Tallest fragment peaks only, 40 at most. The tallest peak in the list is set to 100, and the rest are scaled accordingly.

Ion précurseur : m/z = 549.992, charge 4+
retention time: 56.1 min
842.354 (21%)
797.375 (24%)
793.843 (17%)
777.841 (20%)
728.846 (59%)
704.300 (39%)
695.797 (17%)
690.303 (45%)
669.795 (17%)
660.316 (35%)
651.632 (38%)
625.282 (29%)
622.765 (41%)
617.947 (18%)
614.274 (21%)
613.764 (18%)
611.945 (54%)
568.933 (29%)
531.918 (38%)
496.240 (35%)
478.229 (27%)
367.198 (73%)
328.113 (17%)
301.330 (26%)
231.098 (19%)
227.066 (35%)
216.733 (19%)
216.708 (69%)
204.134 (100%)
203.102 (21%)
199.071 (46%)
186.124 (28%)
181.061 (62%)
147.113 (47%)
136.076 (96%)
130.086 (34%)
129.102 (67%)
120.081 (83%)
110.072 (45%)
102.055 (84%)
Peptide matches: {"EDTEEHHLRDYFEEYGK": "very high, 99%"}
PTMs: none
Molecular formula: C96H133N25O35
Calculated monoisotopic mass: 2195.9396 Da
Intensity explained: 72%
Bonds covered: 10 of 16
Protein match: Heterogeneous nuclear ribonucleoproteins A2/B1 (Hnrnpa2b1, O88569)
Position in protein: 121-137
Species: Mus musculus
Observed mass: 2195.939 Da
Ion assignments:
204.134  y2
136.076  immonium Y
102.055  a1
120.081  immonium F
367.198  y3
129.102  y1-H2O
728.846  y11++
147.113  y1
110.072  immonium H
622.765  b10-H2O++
704.300  b11-H2O++
531.918  y12+++
651.632  y15+++
660.316  y10++
496.240  y4
227.066  b2-H2O
130.086  y1-NH3
625.282  y5
186.124  y2-H2O
478.229  y4-H2O
797.375  y12++
842.354  b13-H2O++
203.102  internal-TE-CO
231.098  internal-TE
617.947  y14+++
328.113  b3-H2O

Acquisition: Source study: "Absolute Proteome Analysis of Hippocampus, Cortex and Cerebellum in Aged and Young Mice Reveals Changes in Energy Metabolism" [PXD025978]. Sample from Mus musculus. Proteins were proteolysed with trypsin. How were the spectra acquired? On Q Exactive HF, using HCD.